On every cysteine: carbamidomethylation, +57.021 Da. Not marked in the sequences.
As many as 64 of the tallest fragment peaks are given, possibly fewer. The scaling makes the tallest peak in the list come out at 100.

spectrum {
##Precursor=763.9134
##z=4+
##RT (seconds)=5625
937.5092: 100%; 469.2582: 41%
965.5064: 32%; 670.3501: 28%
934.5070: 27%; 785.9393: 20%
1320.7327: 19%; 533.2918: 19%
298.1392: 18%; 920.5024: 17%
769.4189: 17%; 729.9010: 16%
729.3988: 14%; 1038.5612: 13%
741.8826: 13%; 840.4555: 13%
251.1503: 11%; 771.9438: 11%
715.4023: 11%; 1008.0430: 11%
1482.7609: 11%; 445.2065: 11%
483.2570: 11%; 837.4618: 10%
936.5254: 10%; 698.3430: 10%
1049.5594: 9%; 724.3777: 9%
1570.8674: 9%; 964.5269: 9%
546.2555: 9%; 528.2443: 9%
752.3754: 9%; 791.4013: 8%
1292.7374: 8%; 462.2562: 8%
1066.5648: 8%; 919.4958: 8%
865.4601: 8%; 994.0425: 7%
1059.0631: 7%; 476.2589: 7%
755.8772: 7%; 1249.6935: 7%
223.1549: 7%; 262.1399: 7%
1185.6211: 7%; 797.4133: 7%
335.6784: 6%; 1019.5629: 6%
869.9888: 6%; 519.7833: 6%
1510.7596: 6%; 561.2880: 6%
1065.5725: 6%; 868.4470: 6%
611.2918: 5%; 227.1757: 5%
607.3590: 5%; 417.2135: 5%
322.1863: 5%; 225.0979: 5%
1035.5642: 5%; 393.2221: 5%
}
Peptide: LLSHCLLVT(fo)LAAHLPAEFTPAVHASLDK
Match confidence: likely
Alternative assignments: LLS(fo)HCLLVTLAAHLPAEFTPAVHASLDK (long shot)
From protein: Hemoglobin subunit alpha (HBA1, P69905)
Taxon: Homo sapiens
Precursor neutral mass: 3051.624 Da
Ion assignments (top candidate):
* 223.1549 = HL-CO internal
* 225.0979 = SH internal
* 227.1757 = b2
* 251.1503 = HL internal
* 262.1399 = y2
* 298.1392 = PAE internal
* 322.1863 = AHL internal
* 335.6784 = y6^2
* 393.2221 = LAAH internal
* 417.2135 = FTPA internal
* 445.2065 = PAEF internal
* 462.2562 = y4
* 469.2582 = y9^2
* 476.2589 = PAVHA internal
* 519.7833 = y10^2
* 533.2918 = y5
* 546.2555 = PAEFT internal
* 611.2918 = b5
* 670.3501 = y6
* 724.3777 = b6
* 729.3988 = b13^2
* 729.9010 = b13^2 iso1
* 741.8826 = y14^2
* 769.4189 = y7
* 785.9393 = b14^2
* 837.4618 = b7
* 840.4555 = y8
* 869.9888 = b16^2
* 919.4958 = y9-H2O
* 934.5070 = b17^2
* 936.5254 = b8
* 937.5092 = y9
* 1008.0430 = b18^2
* 1038.5612 = y10
* 1049.5594 = b19-H2O^2
* 1059.0631 = y20^2
* 1065.5725 = b9
* 1185.6211 = y11
* 1249.6935 = b11
* 1292.7374 = a12
* 1320.7327 = b12
* 1482.7609 = y14
* 1570.8674 = b14

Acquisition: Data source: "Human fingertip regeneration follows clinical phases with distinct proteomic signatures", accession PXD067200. Sample organism: Homo sapiens. Conditions of this sample: material: wound fluid; clinical group: fingertip amputation wound; treatment: silicone finger cap. The digestion used trypsin. The instrument was Q Exactive HF.